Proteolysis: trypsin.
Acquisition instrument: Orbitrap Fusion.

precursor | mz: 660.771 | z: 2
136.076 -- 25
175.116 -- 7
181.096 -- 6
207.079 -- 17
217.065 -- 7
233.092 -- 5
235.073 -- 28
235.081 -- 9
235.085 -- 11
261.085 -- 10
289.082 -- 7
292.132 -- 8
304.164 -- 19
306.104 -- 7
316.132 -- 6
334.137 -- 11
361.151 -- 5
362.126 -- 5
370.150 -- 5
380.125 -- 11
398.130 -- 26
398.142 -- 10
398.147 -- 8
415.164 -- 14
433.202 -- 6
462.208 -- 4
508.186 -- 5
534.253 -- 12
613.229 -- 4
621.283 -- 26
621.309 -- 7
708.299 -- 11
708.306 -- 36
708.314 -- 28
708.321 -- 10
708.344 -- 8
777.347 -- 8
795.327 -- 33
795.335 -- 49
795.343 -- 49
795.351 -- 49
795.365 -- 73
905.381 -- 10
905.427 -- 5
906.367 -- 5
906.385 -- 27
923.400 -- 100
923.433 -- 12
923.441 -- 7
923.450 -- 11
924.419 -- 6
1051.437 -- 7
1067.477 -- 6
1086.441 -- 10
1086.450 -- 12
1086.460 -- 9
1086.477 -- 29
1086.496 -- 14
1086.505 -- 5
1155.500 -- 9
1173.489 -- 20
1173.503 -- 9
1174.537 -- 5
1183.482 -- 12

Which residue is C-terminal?
The residue is arginine (R).

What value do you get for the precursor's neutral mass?
By the relation M = (m/z − 1.00728) × 2, M is 1319.527 Da.

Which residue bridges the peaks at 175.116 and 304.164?
The gap amounts to 129.048; the matching residue is glutamate (E) at residue mass 129.043.

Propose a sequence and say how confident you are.
M(+15.99)SYQSSSTEER (secure)

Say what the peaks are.
y1 at 175.116 | y2 at 304.164 | y3 at 433.202 | y4 at 534.253 | y5 at 621.283 | y6 at 708.314 | y7 at 795.351 | y8 at 923.400 | y8++ at 462.208 | y9 at 1086.477 | y10 at 1173.503 | b2 at 235.073 | b3 at 398.142 | b5 at 613.229 | y7-H2O at 777.347 | y8-H2O at 905.381 | y8-NH3 at 906.385 | y10-H2O at 1155.500 | b2-H2O at 217.065 | b3-CH4SO at 334.137 | b3-H2O at 380.125 | b4-H2O at 508.186 | a2 at 207.079 | a3 at 370.150 | imm Y at 136.076

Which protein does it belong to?
Semenogelin-2 (SEMG2, Q5U7N4, Pan troglodytes), residues 346 to 356 (not unique: other genes encoding it, 1).

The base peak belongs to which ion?
m/z 923.400: y8, the last 8 residues (QSSSTEER), charge 1+.

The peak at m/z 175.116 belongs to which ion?
Ion y1 is the peak at m/z 175.116: the last residue (R), charge 1+.